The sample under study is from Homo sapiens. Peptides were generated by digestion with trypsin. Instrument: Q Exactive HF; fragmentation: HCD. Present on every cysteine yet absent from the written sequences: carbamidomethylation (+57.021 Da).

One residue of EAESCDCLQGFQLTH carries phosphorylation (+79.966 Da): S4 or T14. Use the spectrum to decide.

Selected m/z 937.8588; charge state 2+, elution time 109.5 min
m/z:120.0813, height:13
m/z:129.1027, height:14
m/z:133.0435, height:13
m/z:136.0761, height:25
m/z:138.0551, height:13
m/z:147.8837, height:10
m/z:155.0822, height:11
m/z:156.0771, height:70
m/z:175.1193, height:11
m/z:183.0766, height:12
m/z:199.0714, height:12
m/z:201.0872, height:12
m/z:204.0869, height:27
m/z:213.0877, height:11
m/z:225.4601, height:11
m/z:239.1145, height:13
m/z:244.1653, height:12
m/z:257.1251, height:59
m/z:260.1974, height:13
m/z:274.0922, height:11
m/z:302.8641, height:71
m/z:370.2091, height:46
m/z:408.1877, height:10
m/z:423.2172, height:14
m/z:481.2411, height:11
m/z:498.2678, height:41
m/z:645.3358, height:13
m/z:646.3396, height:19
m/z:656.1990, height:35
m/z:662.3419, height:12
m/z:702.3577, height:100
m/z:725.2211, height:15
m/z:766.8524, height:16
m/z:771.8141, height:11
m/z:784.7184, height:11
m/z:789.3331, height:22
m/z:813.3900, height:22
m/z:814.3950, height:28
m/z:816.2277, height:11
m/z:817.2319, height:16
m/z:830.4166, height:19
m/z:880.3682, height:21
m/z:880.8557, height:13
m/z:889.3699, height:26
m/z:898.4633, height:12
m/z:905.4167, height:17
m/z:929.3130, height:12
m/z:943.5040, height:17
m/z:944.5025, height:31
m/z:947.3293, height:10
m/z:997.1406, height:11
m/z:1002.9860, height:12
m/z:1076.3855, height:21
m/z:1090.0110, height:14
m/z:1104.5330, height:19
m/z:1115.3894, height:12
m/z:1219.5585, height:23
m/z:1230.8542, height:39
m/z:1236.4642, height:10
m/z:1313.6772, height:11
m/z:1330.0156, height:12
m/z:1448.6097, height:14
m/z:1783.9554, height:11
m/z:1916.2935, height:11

Assigned site S4: EAES[Phospho]CDCLQGFQLTH. The ion evidence from y2 at 257.1251, y3 at 370.2091 and y6 at 702.3577 matches a modified S4 and not a modification on T14.

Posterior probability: 99%
Peak identities: 702.3577 (y6); 156.0771 (y1); 257.1251 (y2); 370.2091 (y3); 498.2678 (y4); 813.3900 (y7-NH3); 830.4166 (y7); 943.5040 (y8); 239.1145 (y2-H2O); 120.0813 (immonium F); 645.3358 (y5); 133.0435 (immonium C(cam)); 201.0872 (b2); 183.0766 (b2-H2O); 481.2411 (y4-NH3); 947.3293 (b8-H3PO4)